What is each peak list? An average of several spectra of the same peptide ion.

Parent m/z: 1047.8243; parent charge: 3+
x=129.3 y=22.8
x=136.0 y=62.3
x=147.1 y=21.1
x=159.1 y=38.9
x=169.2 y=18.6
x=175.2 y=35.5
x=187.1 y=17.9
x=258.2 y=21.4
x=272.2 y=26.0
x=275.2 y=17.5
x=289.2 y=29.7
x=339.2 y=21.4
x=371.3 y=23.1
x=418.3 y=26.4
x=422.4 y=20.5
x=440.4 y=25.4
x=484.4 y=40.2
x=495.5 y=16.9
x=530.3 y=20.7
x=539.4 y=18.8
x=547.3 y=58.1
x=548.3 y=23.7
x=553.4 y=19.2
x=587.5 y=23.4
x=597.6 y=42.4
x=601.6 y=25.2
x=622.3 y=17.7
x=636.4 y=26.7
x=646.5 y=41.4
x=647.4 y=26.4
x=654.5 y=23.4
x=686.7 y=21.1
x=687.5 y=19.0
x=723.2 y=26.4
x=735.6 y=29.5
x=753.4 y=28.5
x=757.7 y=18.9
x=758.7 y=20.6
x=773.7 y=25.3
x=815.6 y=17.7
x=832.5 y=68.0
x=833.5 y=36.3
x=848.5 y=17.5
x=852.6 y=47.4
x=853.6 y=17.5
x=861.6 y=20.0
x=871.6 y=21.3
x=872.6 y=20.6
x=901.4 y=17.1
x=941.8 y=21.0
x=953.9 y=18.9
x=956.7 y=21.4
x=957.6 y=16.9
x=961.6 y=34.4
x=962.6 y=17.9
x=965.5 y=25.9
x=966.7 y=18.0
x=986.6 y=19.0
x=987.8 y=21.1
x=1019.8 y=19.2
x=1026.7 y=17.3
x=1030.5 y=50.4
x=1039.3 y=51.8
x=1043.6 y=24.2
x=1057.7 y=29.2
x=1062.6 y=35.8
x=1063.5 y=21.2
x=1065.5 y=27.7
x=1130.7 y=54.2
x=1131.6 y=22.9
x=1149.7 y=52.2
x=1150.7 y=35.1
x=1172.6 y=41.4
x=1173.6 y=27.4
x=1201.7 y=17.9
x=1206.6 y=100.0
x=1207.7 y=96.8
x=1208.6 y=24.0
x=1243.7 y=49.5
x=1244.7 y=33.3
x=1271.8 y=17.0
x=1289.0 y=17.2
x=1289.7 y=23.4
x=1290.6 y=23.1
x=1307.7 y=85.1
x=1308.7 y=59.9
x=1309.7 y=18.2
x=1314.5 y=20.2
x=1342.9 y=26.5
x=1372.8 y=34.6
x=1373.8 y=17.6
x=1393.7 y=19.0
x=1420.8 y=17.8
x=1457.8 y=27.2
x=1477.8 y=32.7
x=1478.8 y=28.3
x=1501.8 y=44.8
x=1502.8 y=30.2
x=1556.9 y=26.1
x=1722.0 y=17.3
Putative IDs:
1. RTIILC(cam)NWDAEEYGLTGSTEWVEENR [99%]
Calculated monoisotopic mass: 3140.4509 Da | Intensity explained: 55% | Cleavages seen: 24 of 25
Labelled peaks: 129.3 (a1), 136.0 (immonium Y), 159.1 (immonium W), 175.2 (y1), 258.2 (b2), 272.2 (y2-NH3), 289.2 (y2), 371.3 (b3), 418.3 (y3), 484.4 (b4), 530.3 (y4-NH3), 547.3 (y4), 548.3 (y4 M+1), 597.6 (b5), 622.3 (b10²⁺), 646.5 (y5), 654.5 (y11²⁺), 757.7 (b6), 832.5 (y6), 833.5 (y6 M+1), 852.6 (b14-H2O²⁺), 861.6 (b14²⁺), 871.6 (b7), 961.6 (y7), 962.6 (y7 M+1), 1057.7 (b8), 1062.6 (y8), 1063.5 (y8 M+1), 1149.7 (y9), 1150.7 (y9 M+1), 1172.6 (b9), 1173.6 (b9 M+1), 1206.6 (y10), 1243.7 (b10), 1244.7 (b10 M+1), 1289.7 (y11-H2O or b22-NH3²⁺), 1307.7 (y11), 1308.7 (y11 M+1), 1372.8 (b11), 1373.8 (b11 M+1), 1420.8 (y12), 1477.8 (y13), 1478.8 (y13 M+1), 1501.8 (b12), 1502.8 (b12 M+1), 1722.0 (b14)

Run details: Organism of origin: Zea mays. Fragmentation was carried out by HCD. The fragment scans are low resolution (about ±0.5 m/z).